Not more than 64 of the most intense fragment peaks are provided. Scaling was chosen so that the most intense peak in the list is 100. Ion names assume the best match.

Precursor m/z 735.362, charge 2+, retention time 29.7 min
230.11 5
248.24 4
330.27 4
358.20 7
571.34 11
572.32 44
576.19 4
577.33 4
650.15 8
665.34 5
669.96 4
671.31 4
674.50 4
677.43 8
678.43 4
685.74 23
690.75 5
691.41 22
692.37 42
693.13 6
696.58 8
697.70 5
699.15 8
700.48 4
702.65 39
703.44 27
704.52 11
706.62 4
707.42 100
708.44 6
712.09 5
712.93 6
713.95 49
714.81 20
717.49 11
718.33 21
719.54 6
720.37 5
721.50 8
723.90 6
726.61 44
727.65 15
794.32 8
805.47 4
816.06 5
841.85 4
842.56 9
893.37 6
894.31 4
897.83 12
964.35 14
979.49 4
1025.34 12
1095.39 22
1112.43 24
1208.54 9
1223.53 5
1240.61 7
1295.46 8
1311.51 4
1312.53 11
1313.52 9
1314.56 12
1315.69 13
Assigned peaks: 577.33 (y5) | 1025.34 (y8) | 1112.43 (y9) | 358.20 (b1) | 665.34 (b4) | 893.37 (b5) | 964.35 (b6) | 1095.39 (b7) | 1208.54 (b8) | 1295.46 (b9) | 330.27 (a1) | 726.61 (precursor-H2O++) | 894.31 (b5 isotope)
Candidates, best first:
#1 [TMT6plex]-QSGYC[Nethylmaleimide]AMISR (90%)
Chemical formula: C59[13C]4H101N16[15N]O19S2
Explained intensity: 20%
Bonds covered: 8 of 9
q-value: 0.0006
Residues the ladder does not order: G3-Y4

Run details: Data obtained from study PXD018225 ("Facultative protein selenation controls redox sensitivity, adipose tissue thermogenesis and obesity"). Species sampled: Mus musculus. The proteins were cleaved with trypsin. Spectra were acquired by CID fragmentation; the instrument was LTQ Orbitrap Velos. Fragment masses are of low resolution, good to about 0.5 m/z.